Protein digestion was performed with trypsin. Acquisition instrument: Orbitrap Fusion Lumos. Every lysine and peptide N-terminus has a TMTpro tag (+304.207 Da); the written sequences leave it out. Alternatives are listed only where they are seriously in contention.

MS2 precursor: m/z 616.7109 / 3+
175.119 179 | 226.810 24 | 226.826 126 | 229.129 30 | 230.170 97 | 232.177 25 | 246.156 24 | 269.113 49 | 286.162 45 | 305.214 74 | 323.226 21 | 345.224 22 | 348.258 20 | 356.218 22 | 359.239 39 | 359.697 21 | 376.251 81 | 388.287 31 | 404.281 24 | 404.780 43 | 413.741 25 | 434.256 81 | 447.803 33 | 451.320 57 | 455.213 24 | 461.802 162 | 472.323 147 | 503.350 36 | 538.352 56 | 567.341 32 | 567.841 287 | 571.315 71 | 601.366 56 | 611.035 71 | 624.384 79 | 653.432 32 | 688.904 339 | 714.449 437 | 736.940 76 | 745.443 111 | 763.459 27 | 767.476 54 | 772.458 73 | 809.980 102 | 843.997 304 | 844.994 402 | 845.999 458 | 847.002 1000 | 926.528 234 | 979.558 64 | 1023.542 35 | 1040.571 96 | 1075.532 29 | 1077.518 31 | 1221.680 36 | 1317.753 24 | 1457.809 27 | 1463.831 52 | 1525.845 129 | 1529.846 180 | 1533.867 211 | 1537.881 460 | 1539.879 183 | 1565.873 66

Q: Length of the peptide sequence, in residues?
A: The peptide has 11 residues.

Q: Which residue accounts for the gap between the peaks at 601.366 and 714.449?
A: The gap is 113.083, which matches leucine or isoleucine (L/I), residue mass 113.084.

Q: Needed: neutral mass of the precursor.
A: In daltons, 1847.111, from (m/z − 1.00728) × 3.

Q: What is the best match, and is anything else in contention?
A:
- AKNPDIEIIAR: secure

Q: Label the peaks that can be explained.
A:
y1	175.119
y2	246.156
y3	359.239
y4	472.323
y5	601.366
y6	714.449
y8	926.528
y9	1040.571
y10++	736.940
b1	376.251
b2++	404.780
b3++	461.802
b5++	567.841
b6++	624.384
b7++	688.904
b8++	745.443
y2-NH3	229.129
y9-NH3	1023.542
a1	348.258
precursor-NH3+++	611.035
internal-IEI	356.218
internal-PDIE	455.213
whole tag	305.214

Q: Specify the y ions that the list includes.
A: y1, y2, y3, y4, y5, y6, y8, y9 and y10.

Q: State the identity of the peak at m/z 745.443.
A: The ion observed at m/z 745.443 is b8++. It represents the first 8 residues (AKNPDIEI), charge 2+.

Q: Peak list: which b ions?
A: b1, b2, b3, b5, b6, b7 and b8.

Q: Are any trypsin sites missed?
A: 1 missed: after K2.